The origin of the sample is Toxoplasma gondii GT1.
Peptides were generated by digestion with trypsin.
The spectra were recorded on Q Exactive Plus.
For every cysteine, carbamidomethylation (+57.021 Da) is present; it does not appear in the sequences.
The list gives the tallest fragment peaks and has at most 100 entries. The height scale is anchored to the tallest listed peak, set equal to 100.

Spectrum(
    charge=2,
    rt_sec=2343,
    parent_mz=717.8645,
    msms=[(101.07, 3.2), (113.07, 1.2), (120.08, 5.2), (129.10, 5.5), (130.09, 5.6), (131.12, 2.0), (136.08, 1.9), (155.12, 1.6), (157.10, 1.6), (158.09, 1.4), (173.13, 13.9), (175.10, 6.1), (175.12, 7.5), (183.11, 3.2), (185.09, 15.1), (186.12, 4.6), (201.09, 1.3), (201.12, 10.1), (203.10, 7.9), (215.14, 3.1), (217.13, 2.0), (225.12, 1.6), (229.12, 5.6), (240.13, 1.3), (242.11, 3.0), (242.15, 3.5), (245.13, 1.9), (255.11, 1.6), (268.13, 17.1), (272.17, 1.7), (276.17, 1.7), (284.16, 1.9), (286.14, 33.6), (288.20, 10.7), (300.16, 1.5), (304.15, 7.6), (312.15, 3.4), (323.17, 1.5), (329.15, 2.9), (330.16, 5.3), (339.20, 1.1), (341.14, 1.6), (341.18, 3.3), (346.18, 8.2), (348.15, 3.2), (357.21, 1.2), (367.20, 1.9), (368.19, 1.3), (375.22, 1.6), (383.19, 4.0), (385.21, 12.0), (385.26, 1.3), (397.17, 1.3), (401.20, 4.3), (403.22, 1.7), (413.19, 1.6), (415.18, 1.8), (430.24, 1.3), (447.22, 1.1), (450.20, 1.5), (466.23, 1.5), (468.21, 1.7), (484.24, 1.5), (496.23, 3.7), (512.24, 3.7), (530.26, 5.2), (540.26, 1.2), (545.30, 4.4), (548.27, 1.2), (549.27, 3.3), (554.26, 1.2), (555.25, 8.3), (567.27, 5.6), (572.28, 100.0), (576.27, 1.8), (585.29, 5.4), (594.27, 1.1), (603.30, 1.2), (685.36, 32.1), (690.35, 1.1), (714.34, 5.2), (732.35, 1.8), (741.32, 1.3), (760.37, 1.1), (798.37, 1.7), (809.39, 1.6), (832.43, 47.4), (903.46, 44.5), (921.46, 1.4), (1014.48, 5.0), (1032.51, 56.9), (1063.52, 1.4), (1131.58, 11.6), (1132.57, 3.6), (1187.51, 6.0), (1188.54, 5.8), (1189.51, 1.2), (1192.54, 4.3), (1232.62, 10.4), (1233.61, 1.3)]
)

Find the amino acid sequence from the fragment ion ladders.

Precursor neutral mass is 1433.714 Da (m/z 717.8645, charge state 2+).

y ions: C-terminus first, starting mass water plus a proton (19.018):
y1 175.12: +156.10 = R
y3 346.18: +171.06 = a gap that may be G + N (this step gives no order)
y5 572.28: +226.10 = a gap that may be E + P (this step gives no order)
y6 685.36: +113.08 = L/I
y7 832.43: +147.07 = F
y8 903.46: +71.03 = A
y9 1032.51: +129.05 = E
y10 1131.58: +99.07 = V
y11 1232.62: +101.04 = T
From the final y ion to the full peptide (MH+): 202.10 = tentatively T + T

b series, N-terminal residue first, counted from a proton (1.007):
b2 203.10: +202.09 = a gap that may be A + M, or T + T (this step gives no order)
b3 304.15: +101.05 = T
b4 403.22: +99.07 = V
b6 603.30: +200.08 = a gap that may be A + E (this step gives no order)

The steps fix (202.09 Da)TVEAFL(226.10 Da)(171.06 Da)R, where a mass stands for residues that they leave open. Each L may be isoleucine.

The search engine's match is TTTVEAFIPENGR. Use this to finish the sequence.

202.09: TT, 202.095 by calculation
226.10: PE, 226.095 by calculation
171.06: NG, 171.064 by calculation
Peptide mass: 1433.715 Da (calculated).

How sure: high, 99%
Marked peaks: 120.08 -> imm F, 158.09 -> y1-NH3, 173.13 -> internal TV-CO, 175.10 -> a2, 175.12 -> y1, 183.11 -> internal TV-H2O, 185.09 -> b2-H2O, 201.09 -> internal EA, 201.12 -> internal TV, 203.10 -> b2, 229.12 -> internal VE, 286.14 -> b3-H2O, 300.16 -> internal VEA, 304.15 -> b3, 312.15 -> internal TVE-H2O, 329.15 -> y3-NH3, 330.16 -> internal TVE, 341.14 -> internal PEN, 346.18 -> y3, 348.15 -> internal EAF, 375.22 -> a4, 385.21 -> b4-H2O, 401.20 -> internal TVEA, 403.22 -> b4, 554.26 -> y5-H2O, 555.25 -> y5-NH3, 572.28 -> y5, 585.29 -> b6-H2O, 603.30 -> b6, 685.36 -> y6, 732.35 -> b7-H2O, 832.43 -> y7, 903.46 -> y8, 1032.51 -> y9, 1131.58 -> y10, 1232.62 -> y11